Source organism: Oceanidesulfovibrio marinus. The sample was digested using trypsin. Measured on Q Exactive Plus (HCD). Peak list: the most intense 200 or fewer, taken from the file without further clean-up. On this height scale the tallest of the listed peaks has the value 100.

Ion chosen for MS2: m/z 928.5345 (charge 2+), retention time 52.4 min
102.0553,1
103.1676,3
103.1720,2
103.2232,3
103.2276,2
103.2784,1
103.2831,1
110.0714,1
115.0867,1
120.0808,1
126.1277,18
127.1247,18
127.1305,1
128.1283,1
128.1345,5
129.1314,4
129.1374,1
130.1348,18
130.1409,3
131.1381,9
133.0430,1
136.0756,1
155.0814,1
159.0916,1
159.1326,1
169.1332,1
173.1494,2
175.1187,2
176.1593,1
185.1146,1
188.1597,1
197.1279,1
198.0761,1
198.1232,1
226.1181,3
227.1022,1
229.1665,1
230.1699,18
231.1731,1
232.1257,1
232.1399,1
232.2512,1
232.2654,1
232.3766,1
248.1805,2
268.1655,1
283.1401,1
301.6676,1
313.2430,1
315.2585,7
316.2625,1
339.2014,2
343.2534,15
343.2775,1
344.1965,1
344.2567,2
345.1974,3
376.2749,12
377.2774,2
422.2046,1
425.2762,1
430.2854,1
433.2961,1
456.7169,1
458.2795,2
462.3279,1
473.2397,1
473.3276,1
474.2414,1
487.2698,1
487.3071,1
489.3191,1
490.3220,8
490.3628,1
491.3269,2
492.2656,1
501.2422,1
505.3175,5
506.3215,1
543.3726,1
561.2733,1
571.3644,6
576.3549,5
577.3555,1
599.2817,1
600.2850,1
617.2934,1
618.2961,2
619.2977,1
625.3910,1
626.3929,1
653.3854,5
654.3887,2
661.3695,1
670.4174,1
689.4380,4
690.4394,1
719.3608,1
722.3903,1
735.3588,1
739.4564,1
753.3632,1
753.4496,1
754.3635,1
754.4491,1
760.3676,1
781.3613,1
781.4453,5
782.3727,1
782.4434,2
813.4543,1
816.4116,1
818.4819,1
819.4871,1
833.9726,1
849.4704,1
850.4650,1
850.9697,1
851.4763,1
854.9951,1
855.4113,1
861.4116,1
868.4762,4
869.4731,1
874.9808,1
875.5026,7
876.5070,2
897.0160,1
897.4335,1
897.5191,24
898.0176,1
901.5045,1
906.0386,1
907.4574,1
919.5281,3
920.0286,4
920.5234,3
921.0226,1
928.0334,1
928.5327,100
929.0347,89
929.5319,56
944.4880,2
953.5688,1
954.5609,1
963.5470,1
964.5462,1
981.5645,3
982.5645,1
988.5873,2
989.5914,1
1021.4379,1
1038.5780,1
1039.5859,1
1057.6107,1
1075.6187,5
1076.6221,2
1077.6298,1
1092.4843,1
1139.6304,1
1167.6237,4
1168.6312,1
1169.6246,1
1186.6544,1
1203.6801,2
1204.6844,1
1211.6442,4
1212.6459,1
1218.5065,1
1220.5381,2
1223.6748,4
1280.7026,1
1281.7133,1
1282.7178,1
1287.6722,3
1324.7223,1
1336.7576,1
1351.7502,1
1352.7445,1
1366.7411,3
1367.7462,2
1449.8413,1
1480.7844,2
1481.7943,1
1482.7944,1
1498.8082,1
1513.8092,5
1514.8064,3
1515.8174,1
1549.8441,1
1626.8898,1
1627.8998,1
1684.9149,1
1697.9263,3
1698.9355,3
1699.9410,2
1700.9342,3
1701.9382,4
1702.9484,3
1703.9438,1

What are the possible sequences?
(tmt)-IFYQSLGELAEK(tmt) (0.99)

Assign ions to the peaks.
102.0553 (immonium E) | 120.0808 (immonium F) | 126.1277 (reporter ion) | 127.1247 (reporter ion) | 127.1305 (reporter ion) | 128.1283 (reporter ion) | 128.1345 (reporter ion) | 129.1314 (reporter ion) | 129.1374 (reporter ion) | 130.1348 (reporter ion) | 130.1409 (reporter ion) | 131.1381 (reporter ion) | 136.0756 (immonium Y) | 230.1699 (intact tag) | 231.1731 (intact tag iso1) | 315.2585 (a1) | 316.2625 (a1 iso1) | 343.2534 (b1) | 344.2567 (b1 iso1) | 376.2749 (y1) | 377.2774 (y1 iso1) | 462.3279 (a2) | 487.3071 (y2-H2O) | 490.3220 (b2) | 491.3269 (b2 iso1) | 505.3175 (y2) | 506.3215 (y2 iso1) | 576.3549 (y3) | 577.3555 (y3 iso1) | 625.3910 (a3) | 626.3929 (a3 iso1) | 653.3854 (b3) | 654.3887 (b3 iso1) | 689.4380 (y4) | 690.4394 (y4 iso1) | 753.4496 (a4) | 754.4491 (a4 iso1) | 781.4453 (b4) | 782.4434 (b4 iso1) | 818.4819 (y5) | 819.4871 (y5 iso1) | 868.4762 (b5) | 869.4731 (b5 iso1) | 875.5026 (y6) | 876.5070 (y6 iso1) | 919.5281 (p-H2O++) | 920.0286 (p-H2O++ iso1) | 920.5234 (p-H2O++ iso2) | 921.0226 (p-H2O++ iso3) | 928.5327 (p++) | 929.0347 (p++ iso1) | 929.5319 (p++ iso2) | 953.5688 (a6) | 963.5470 (b6-H2O) | 964.5462 (b6-H2O iso1) | 981.5645 (b6) | 982.5645 (b6 iso1) | 988.5873 (y7) | 989.5914 (y7 iso1) | 1038.5780 (b7) | 1039.5859 (b7 iso1) | 1057.6107 (y8-H2O) | 1075.6187 (y8) | 1076.6221 (y8 iso1) | 1077.6298 (y8 iso2) | 1139.6304 (a8) | 1167.6237 (b8) | 1168.6312 (b8 iso1) | 1169.6246 (b8 iso2) | 1186.6544 (y9-NH3) | 1203.6801 (y9) | 1204.6844 (y9 iso1) | 1280.7026 (b9) | 1281.7133 (b9 iso1) | 1282.7178 (b9 iso2) | 1351.7502 (b10) | 1352.7445 (b10 iso1) | 1366.7411 (y10) | 1367.7462 (y10 iso1) | 1480.7844 (b11) | 1481.7943 (b11 iso1) | 1482.7944 (b11 iso2) | 1513.8092 (y11) | 1514.8064 (y11 iso1) | 1515.8174 (y11 iso2)